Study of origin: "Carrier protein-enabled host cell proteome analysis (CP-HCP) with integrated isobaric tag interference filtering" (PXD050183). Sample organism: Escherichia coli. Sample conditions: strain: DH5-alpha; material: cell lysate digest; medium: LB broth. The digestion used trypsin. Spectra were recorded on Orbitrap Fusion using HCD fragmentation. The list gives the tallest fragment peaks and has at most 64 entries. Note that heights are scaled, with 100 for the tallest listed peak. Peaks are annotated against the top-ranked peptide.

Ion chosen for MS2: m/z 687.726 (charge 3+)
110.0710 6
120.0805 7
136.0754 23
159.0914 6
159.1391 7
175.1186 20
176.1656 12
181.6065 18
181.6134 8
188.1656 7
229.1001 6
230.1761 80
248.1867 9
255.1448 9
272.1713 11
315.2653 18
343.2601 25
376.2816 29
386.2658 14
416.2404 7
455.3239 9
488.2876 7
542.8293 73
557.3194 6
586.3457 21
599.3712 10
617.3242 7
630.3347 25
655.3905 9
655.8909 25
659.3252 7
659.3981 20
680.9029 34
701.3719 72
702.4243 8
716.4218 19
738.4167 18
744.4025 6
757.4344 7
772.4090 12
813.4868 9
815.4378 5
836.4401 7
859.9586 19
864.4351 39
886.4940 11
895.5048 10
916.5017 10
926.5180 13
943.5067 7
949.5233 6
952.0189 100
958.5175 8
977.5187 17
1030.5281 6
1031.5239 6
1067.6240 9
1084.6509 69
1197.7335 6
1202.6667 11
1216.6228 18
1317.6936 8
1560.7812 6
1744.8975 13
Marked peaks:
- y1, 175.1186
- y2, 272.1713
- y5, 630.3347
- y7, 1084.6509
- y7^2, 542.8293
- y8, 1197.7335
- y8^2, 599.3712
- y9^2, 680.9029
- y10^2, 738.4167
- y13^2, 859.9586
- b1, 343.2601
- b4, 586.3457
- b5, 701.3719
- b6, 864.4351
- b7, 977.5187
- b9^2, 716.4218
- b12^2, 895.5048
- y2-NH3, 255.1448
- y7-NH3, 1067.6240
- b12-H2O^2, 886.4940
- a1, 315.2653
- a6, 836.4401
- a7, 949.5233
- internal PK(+229.16)PFN, 813.4868
- F immonium, 120.0805
- Y immonium, 136.0754
Candidate: (+229.16)-IGADDYIPK(+229.16)PFNPR - 0.99
PTMs: a TMT 6/10/11-plex tag on the N-terminus and a TMT 6/10/11-plex tag on K9
Molecular formula: C90[13C]8H151N21[15N]2O25
Share of listed intensity explained: 52%
Bonds covered: 8 of 13
From protein: DNA-binding dual transcriptional regulator OmpR (ompR, P0AA18)
Taxon: Escherichia coli
Order not fixed by the main ion series: G2-D4, P8-K9, P10-N12